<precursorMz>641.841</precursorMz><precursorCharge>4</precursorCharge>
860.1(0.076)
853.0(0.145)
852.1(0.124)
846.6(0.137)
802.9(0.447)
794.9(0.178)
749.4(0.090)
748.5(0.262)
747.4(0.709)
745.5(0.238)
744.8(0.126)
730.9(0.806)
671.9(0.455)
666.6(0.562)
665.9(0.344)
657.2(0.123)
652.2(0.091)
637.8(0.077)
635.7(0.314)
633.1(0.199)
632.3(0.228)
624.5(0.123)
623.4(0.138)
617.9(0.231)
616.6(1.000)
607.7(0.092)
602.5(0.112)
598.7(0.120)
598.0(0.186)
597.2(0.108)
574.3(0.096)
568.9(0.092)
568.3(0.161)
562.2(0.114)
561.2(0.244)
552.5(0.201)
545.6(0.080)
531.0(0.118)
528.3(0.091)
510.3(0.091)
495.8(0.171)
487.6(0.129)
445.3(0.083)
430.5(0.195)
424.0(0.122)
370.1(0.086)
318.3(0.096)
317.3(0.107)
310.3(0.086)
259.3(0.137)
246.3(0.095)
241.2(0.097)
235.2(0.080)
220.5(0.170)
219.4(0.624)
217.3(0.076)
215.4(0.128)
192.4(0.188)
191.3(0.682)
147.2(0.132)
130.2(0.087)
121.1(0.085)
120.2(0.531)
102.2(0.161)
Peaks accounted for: {"y(1) +K": 147.2, "y(2) +V": 246.3, "y(3) +A": 317.3, "y(5) +ML": 561.2, "y(6) +A": 632.3, "y(7) +D": 747.4, "b(7)++": 445.3, "b(8)++ +T": 495.8, "b(10)++ +LQ": 616.6, "b(11)++ +V": 665.9, "b(13)++ +EE": 794.9, "y(12)++ or y(17)+++": 666.6, "y(13)++ or b(12)++": 730.9, "y(5) 13C": 562.2, "y(7) 13C": 748.5}
First choice: RPIAQWHTLQVEEEVDAMLAVK as its M+1 isotope
Estimated probability: 90%
Molecular formula: C114H183N31O34S
Calculated mass: 2562.3264 Da
Intensity explained: 37%
Cleavages seen: 11 of 21

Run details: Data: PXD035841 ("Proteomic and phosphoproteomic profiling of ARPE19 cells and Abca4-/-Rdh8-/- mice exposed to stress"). Organisms in this study: Homo sapiens and Mus musculus. The sample: genotype: Abca4-/-Rdh8-/- double knockout; material: retina. The digesting enzyme was trypsin. The mass spectrometer used was Orbitrap Fusion Lumos, with HCD as the fragmentation method. Fragments were measured at unit resolution, so match them within 0.5 m/z.